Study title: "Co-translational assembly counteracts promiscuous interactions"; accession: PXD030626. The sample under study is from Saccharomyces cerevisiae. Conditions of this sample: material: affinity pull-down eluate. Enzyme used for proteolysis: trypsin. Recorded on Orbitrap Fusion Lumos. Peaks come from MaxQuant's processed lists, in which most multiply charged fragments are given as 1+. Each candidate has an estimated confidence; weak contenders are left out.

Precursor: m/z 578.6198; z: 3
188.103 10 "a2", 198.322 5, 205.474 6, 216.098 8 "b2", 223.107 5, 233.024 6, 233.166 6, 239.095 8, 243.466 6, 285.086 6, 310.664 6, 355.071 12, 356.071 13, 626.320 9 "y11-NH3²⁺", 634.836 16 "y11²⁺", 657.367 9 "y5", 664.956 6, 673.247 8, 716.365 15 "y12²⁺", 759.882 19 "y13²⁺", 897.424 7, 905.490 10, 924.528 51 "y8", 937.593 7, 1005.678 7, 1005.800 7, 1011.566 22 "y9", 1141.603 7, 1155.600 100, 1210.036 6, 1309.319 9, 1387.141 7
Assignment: NTSYQESPGLQERPK (fairly confident)
PTMs: none
Theoretical neutral mass: 1732.8380 Da
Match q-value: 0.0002
Protein's organism: Saccharomyces cerevisiae
Neutral mass: 1732.838 Da